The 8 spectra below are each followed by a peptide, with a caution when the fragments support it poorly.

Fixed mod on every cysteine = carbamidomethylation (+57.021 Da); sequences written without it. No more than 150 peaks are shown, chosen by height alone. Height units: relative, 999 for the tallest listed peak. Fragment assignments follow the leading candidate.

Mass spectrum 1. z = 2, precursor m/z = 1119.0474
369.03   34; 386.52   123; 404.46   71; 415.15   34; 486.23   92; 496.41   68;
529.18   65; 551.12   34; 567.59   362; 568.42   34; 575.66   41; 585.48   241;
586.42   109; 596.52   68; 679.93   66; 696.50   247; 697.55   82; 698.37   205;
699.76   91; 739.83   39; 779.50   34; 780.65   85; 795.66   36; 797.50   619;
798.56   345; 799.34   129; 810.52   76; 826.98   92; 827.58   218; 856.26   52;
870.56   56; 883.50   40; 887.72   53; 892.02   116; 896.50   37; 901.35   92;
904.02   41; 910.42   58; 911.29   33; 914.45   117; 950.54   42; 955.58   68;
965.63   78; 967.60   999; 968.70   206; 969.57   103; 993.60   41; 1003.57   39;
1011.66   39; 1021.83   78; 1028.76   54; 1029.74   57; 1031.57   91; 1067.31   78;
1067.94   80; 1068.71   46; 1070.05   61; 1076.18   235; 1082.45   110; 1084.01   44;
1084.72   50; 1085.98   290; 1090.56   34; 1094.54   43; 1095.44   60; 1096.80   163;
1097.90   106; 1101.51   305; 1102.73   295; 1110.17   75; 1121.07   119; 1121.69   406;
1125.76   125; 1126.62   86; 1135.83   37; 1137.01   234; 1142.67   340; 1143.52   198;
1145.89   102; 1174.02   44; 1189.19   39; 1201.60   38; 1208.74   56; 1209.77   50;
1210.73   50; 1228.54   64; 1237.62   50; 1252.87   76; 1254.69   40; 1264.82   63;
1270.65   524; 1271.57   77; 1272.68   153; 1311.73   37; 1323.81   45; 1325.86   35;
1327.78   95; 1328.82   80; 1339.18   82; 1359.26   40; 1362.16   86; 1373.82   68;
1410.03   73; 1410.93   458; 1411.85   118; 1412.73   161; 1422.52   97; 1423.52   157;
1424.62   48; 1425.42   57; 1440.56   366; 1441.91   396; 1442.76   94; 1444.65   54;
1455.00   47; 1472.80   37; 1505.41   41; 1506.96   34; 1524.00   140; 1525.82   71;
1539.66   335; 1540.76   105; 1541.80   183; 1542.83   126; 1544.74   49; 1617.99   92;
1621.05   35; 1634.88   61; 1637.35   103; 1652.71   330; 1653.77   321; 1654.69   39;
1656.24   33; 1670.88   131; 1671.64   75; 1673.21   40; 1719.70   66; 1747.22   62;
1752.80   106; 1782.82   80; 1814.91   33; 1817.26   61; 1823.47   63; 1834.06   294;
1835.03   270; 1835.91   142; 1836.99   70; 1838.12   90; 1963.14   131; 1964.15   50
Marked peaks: y3 = 404.46; b5 = 486.23; y4 = 567.59; b6 = 585.48; b6 isotope = 586.42; y5 = 696.50; y5 isotope = 697.55; b7 = 698.37; y6-H2O = 779.50; y6 = 797.50; y6 isotope = 798.56; b8-NH3 = 810.52; y14^2+ = 826.98; b8 = 827.58; b9-H2O = 896.50; y7 = 910.42; y7 isotope = 911.29; b9 = 914.45; y8-NH3 = 950.54; y8 = 967.60; y8 isotope = 968.70; b10-H2O = 1011.66; b10 = 1029.74; b11-NH3 = 1125.76; b11-NH3 isotope = 1126.62; b11 = 1142.67; b11 isotope = 1143.52; y10 = 1208.74; y10 isotope = 1209.77; b12 = 1270.65; b12 isotope = 1271.57; y11 = 1323.81; b13 = 1327.78; b13 isotope = 1328.82; y12 = 1410.93; y12 isotope = 1411.85; b14 = 1440.56; b15-H2O = 1524.00; y13 = 1539.66; y13 isotope = 1540.76; b15 = 1541.80; b15 isotope = 1542.83; y14-H2O = 1634.88; y14 = 1652.71; y14 isotope = 1653.77; b16 = 1670.88; b17 = 1834.06; b17 isotope = 1835.03; b18 = 1963.14; b18 isotope = 1964.15
Best candidate: N[Deamidated]GLEAVIESDLQGLTEYEQK 99%
Error: +2.5 ppm
Bond coverage: 14 of 19
Source protein: Malate dehydrogenase, chloroplastic (At3g47520, Q9SN86)

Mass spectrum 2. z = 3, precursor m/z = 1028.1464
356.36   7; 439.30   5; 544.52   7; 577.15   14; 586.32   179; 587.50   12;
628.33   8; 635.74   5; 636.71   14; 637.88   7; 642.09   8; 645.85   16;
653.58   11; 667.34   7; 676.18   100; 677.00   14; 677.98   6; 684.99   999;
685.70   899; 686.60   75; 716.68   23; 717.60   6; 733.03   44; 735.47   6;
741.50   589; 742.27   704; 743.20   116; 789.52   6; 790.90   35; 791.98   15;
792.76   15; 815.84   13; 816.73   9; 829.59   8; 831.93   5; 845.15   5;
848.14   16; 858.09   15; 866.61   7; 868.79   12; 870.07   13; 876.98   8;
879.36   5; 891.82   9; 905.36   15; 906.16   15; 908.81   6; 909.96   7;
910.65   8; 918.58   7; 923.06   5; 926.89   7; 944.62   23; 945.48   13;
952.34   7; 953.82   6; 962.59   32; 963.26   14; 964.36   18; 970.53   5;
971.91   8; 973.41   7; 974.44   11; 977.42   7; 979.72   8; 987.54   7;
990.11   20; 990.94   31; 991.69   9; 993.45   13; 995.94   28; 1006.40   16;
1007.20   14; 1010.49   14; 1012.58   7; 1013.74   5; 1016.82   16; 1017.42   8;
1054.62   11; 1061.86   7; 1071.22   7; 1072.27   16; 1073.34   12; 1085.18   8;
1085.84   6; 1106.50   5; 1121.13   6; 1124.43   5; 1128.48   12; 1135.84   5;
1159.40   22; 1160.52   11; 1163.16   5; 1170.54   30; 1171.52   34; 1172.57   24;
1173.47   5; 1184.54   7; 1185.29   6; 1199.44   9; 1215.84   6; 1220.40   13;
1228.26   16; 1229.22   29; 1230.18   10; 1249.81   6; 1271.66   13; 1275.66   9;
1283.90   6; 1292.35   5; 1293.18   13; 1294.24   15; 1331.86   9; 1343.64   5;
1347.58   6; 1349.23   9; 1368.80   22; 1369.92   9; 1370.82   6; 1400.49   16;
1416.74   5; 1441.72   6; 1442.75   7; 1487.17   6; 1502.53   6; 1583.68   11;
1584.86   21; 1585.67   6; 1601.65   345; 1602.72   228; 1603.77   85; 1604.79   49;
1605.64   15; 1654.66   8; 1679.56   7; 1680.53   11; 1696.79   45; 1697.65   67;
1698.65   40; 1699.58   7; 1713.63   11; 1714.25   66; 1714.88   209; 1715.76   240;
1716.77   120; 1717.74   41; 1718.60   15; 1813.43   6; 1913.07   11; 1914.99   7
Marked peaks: y12^2+ = 684.99; y13^2+ = 741.50; b6 = 742.27; b6 isotope = 743.20; y14^2+ = 790.90; y8 = 944.62; y8 isotope = 945.48; y18^2+ = 962.59; b10 = 1159.40; b10 isotope = 1160.52; y10 = 1170.54; y22^2+ = 1171.52; y12 = 1368.80; y12 isotope = 1369.92; b15 = 1601.65; b15 isotope = 1602.72; b16-H2O = 1696.79; b16-NH3 = 1697.65; b16-NH3 isotope = 1698.65; b16 = 1714.88; b16 isotope = 1715.76
Best candidate: [Acetyl]-AEEQQNSDQSN[Deamidated]GGNVIPTPEEVATFLHK 70%; else [Acetyl]-AEEQQNSDQSNGGN[Deamidated]VIPTPEEVATFLHK 25%
Same sequence; the site is what is uncertain.
Source protein: Thiocyanate methyltransferase 1 (HOL1, Q0WP12)

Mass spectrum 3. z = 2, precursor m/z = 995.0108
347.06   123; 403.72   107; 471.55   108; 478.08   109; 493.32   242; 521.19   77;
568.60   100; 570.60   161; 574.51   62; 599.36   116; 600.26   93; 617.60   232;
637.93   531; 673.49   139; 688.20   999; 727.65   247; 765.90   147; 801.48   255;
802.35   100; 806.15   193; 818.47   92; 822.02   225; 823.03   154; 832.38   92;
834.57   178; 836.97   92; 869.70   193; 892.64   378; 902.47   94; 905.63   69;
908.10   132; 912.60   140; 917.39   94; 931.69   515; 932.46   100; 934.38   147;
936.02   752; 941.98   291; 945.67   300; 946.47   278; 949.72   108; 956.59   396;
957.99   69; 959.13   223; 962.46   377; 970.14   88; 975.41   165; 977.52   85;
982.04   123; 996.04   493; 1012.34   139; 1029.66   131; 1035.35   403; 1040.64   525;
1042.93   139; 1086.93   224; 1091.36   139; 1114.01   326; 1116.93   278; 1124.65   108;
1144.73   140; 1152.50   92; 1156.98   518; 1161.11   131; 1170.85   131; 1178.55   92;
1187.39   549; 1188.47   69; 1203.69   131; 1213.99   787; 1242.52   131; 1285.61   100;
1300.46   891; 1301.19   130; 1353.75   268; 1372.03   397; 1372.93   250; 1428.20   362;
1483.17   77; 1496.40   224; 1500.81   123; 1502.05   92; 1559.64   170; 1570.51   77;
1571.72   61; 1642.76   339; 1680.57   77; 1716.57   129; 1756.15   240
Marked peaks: none
Best candidate: no confident match

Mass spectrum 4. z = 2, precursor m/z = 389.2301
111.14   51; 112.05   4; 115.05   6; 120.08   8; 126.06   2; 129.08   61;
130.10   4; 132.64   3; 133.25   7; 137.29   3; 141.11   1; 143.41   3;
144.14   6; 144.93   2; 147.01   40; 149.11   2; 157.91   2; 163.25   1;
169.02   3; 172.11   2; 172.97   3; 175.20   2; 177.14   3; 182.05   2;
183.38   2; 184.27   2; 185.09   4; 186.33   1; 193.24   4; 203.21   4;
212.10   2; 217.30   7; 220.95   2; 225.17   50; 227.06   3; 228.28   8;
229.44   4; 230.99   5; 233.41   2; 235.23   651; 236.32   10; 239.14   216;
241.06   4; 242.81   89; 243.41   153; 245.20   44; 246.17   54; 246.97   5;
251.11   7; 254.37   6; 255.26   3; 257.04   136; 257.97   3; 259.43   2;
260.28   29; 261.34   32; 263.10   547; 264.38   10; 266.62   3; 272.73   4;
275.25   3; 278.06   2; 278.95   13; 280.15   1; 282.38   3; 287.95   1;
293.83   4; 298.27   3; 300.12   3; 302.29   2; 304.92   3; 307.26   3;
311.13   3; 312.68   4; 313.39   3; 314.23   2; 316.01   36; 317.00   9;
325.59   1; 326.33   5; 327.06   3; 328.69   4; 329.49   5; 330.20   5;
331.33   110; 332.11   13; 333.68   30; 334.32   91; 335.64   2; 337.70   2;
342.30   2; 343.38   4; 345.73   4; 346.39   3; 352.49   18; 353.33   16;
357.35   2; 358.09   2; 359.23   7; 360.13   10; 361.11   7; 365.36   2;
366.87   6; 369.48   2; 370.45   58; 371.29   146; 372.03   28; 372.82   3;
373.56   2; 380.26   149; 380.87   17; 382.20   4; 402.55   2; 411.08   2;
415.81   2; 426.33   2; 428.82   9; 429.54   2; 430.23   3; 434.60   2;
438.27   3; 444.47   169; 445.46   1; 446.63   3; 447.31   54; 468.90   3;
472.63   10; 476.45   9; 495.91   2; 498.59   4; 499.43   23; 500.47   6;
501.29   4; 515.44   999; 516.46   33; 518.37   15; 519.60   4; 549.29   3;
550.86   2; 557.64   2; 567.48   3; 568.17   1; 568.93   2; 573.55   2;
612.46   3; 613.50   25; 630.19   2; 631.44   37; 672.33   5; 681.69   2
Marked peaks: y1-H2O = 129.08; y1 = 147.01; a2 = 235.23; b2-H2O = 245.20; y2 = 260.28; b2 = 263.10; y3 = 331.33; b3 = 334.32; precursor-H2O^2+ = 380.26; y4 = 444.47; y4 isotope = 445.46; b4 = 447.31; y5 = 515.44; y5 isotope = 516.46; b6-H2O = 613.50; b6 = 631.44
Best candidate: DFALALK 50%; else FN[Deamidated]ALAIK 25%
The fragments do not clearly separate these candidates.

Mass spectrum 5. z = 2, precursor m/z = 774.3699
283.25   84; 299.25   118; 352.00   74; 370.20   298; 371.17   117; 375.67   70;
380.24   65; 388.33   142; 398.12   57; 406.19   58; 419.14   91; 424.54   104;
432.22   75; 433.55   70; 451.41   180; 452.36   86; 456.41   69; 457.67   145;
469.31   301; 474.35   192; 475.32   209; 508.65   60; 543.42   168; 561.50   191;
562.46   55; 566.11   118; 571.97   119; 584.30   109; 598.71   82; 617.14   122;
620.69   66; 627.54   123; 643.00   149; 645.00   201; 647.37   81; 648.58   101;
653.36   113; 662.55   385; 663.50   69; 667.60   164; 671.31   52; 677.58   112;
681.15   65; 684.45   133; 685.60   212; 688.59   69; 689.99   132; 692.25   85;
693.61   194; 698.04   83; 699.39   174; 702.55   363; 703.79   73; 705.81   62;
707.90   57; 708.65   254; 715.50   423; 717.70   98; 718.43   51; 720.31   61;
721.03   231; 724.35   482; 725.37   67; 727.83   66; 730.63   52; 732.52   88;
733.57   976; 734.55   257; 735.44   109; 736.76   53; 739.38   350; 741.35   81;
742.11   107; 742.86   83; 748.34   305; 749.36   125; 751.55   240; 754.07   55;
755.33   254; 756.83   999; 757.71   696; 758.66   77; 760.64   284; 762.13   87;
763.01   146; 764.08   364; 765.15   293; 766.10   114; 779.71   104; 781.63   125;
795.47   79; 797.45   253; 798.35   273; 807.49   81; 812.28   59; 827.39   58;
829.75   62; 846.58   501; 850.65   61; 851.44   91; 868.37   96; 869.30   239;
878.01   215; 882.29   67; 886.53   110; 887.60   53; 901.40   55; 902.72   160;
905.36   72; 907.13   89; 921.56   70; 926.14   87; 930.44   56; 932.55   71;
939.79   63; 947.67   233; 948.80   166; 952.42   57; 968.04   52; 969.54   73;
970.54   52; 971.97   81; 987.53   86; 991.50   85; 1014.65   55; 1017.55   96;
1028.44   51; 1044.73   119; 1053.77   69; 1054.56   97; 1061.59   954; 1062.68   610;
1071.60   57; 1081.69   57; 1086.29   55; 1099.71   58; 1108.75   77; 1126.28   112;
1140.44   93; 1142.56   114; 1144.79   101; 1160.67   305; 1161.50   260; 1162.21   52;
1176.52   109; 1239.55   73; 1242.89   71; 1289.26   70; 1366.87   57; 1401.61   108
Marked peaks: b4-H2O = 299.25; b5-H2O = 370.20; b5 = 388.33; b6-H2O = 469.31; y5-H2O = 543.42; y5 = 561.50; y5 isotope = 562.46; b7-NH3 = 584.30; y13^2+ = 645.00; y6 = 662.55; y6 isotope = 663.50; b8-H2O = 684.45; b8 or y14^2+ = 702.55; y7 = 733.57; y7 isotope = 734.55; b9-H2O = 797.45; y8 = 846.58; b10 = 886.53; b10 isotope = 887.60; y9 = 947.67; y9 isotope = 948.80; b11-H2O = 969.54; b11 = 987.53; y10 = 1061.59; y10 isotope = 1062.68; b12-NH3 = 1099.71; y11 = 1160.67; y11 isotope = 1161.50; b15 = 1401.61
Best candidate: SGN[Deamidated]GAVNTLATEGNNK 99%
Error: +1.9 ppm
Bond coverage: 9 of 15
Source protein: Fasciclin-like arabinogalactan protein 2 (FLA2, Q9SU13)

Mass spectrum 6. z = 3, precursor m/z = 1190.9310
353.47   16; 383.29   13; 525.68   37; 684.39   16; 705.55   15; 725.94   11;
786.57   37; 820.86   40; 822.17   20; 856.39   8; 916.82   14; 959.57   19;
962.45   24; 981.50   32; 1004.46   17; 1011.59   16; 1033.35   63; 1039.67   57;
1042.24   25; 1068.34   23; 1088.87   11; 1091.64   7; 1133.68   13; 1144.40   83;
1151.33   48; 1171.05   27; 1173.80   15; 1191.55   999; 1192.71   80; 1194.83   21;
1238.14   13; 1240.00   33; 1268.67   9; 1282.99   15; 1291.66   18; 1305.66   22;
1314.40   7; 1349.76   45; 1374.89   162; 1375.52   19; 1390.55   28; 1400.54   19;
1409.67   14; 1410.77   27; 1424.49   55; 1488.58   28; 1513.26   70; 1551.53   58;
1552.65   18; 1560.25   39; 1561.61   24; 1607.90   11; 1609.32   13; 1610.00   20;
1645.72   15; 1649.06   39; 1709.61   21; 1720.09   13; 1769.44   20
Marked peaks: none
Best candidate: no peptide assigned

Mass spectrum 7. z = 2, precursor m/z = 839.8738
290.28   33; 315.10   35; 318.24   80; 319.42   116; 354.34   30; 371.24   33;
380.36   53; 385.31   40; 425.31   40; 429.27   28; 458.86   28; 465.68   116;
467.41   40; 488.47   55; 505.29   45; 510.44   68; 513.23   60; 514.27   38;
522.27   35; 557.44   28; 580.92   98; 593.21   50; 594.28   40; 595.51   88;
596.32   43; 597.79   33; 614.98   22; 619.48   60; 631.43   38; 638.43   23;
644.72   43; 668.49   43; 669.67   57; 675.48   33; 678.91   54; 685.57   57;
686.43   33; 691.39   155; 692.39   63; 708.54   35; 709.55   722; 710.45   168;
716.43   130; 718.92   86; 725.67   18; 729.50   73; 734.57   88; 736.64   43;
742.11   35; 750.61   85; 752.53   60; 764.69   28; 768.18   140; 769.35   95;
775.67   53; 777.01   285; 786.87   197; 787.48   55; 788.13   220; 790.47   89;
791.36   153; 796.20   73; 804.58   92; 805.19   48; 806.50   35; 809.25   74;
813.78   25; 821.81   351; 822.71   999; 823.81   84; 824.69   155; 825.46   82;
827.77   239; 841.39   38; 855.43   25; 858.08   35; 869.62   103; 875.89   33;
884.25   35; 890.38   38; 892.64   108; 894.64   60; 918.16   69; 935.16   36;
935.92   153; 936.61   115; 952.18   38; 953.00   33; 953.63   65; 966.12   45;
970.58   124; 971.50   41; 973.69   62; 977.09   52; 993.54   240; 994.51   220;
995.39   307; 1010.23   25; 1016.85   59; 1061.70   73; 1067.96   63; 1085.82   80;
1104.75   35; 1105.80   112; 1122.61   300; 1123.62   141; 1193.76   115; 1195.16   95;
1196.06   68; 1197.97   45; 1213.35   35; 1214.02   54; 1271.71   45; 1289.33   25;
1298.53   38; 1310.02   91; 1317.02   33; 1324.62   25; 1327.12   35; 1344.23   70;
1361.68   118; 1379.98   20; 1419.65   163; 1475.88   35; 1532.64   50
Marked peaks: y3 = 318.24; b3-NH3 = 354.34; b3 = 371.24; b5 = 557.44; b6-NH3 = 668.49; b6 = 685.57; b6 isotope = 686.43; y6-H2O = 691.39; y6 = 709.55; y6 isotope = 710.45; y13^2+ = 718.92; y7-H2O = 804.58; y7 = 822.71; y7 isotope = 823.81; b9-NH3 = 953.63; b9 = 970.58; b9 isotope = 971.50; b10 = 1085.82; y10 = 1122.61; y10 isotope = 1123.62; y11 = 1193.76; b12 = 1361.68; b13 = 1475.88; b14 = 1532.64
Best candidate: NQQDAQTAIN[Deamidated]EM[Oxidation]NGK 70%; else NQQDAQTAINEM[Oxidation]N[Deamidated]GK 25%
Same sequence; the site is what is uncertain.

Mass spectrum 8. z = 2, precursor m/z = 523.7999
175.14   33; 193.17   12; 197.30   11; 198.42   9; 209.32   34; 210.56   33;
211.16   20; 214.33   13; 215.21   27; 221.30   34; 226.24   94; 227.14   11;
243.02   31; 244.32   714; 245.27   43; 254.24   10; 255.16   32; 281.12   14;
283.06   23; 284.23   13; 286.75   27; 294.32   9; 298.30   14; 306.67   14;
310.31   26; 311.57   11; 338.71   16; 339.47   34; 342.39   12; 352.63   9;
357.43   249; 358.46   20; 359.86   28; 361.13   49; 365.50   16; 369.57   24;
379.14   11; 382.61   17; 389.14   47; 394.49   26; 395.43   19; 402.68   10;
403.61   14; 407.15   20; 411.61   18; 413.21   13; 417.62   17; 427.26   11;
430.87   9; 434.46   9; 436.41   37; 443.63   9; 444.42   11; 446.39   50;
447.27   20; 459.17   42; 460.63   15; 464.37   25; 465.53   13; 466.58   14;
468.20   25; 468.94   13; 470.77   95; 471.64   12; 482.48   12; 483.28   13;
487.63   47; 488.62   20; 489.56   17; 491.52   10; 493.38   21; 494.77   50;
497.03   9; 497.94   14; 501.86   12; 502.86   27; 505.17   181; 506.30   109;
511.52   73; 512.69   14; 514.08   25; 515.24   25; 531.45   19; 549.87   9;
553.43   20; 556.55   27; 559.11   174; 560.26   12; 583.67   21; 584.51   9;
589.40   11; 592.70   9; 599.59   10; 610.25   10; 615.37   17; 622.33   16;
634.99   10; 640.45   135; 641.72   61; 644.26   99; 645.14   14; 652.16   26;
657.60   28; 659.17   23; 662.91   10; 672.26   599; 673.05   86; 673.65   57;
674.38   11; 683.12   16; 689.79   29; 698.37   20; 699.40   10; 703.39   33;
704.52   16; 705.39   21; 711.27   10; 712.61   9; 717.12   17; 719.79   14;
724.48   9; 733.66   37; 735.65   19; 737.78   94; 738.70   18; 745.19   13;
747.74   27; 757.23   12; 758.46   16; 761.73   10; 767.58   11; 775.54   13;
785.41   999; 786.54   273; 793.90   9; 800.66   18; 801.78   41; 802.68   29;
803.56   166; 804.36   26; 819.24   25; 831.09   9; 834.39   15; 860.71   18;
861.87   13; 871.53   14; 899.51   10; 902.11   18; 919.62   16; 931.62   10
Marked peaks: none
Best candidate: no peptide assigned

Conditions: This sample is of Arabidopsis thaliana origin. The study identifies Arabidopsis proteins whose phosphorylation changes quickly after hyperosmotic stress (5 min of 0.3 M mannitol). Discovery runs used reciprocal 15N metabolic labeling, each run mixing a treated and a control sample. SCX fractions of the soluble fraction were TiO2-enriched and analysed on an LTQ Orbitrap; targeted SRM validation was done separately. What were the spectra measured on? LTQ Orbitrap. The fragment scans are low resolution (about ±0.5 m/z).